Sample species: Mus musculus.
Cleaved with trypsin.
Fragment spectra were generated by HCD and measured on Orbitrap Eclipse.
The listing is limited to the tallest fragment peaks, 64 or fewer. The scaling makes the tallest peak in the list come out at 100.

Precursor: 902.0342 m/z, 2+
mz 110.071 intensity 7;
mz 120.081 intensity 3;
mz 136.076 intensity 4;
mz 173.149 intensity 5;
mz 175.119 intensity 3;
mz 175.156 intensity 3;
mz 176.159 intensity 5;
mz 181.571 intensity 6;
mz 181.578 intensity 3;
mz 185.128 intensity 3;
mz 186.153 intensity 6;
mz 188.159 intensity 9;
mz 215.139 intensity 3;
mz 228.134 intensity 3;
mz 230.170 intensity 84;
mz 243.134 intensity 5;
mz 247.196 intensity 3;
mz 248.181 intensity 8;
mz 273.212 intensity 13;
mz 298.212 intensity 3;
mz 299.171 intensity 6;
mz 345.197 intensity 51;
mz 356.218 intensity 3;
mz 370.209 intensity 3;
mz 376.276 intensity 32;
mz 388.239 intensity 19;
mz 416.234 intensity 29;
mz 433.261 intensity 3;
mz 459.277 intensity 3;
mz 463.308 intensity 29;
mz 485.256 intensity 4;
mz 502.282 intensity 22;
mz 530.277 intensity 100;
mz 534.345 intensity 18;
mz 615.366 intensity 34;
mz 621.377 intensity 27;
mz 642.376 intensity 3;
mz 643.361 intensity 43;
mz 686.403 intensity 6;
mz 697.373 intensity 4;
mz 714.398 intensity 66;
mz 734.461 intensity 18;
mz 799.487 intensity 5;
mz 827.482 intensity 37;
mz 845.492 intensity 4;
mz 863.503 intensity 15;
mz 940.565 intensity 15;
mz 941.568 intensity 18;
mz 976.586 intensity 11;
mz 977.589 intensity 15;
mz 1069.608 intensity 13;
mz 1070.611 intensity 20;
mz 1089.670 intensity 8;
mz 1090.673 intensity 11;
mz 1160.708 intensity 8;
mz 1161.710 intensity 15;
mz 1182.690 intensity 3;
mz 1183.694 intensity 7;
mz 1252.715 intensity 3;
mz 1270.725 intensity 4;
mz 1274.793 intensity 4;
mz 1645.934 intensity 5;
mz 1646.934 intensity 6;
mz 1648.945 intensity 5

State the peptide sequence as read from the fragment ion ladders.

The precursor's neutral mass is 1802.054 Da, given m/z 902.0342 and charge 2+.

y ladder, read from the C-terminal end, beginning with water plus a proton (19.018):
y1 376.276: +357.258 = K(+229.16)
y2 463.308: +87.032 = S
y3 534.345: +71.037 = A
y4 621.377: +87.032 = S
y5 734.461: +113.084 = L/I
y6 863.503: +129.042 = E
y7 976.586: +113.083 = L/I
y8 1089.670: +113.084 = L/I
y9 1160.708: +71.038 = A
Intact peptide (MH+) less the final y ion: 642.35 = residues not identified by this step

b series read N-terminus first; origin at a proton (1.007):
b1 345.197: +344.190 = D with the terminal +229.16
b2 416.234: +71.037 = A
b3 530.277: +114.043 = N
b4 643.361: +113.084 = L/I
b5 714.398: +71.037 = A
b6 827.482: +113.084 = L/I
b7 940.565: +113.083 = L/I
b8 1069.608: +129.043 = E
b9 1182.690: +113.082 = L/I

The sequence assigned to this spectrum is (tmt)-DANIALLELSASK(tmt), and its computed mass is 1802.056 Da. The masses do not tell L from I, so that choice is not read from the ladders.

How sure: 0.99
Labelled peaks: [(530.277, "b3"), (230.170, "tag ion"), (714.398, "b5"), (345.197, "b1"), (643.361, "b4"), (827.482, "b6"), (615.366, "a4"), (376.276, "y1"), (463.308, "y2"), (416.234, "b2"), (621.377, "y4"), (502.282, "a3"), (388.239, "a2"), (734.461, "y5"), (534.345, "y3"), (940.565, "b7"), (863.503, "y6"), (1069.608, "b8"), (976.586, "y7"), (1160.708, "y9"), (1089.670, "y8"), (299.171, "internal-ANI"), (686.403, "a5"), (243.134, "internal-LE"), (799.487, "a6"), (845.492, "y6-H2O"), (697.373, "b5-NH3"), (298.212, "internal-IAL"), (1182.690, "b9"), (228.134, "internal-NI"), (356.218, "internal-LLE"), (215.139, "internal-LE-CO"), (185.128, "internal-IA"), (370.209, "internal-ANIA")]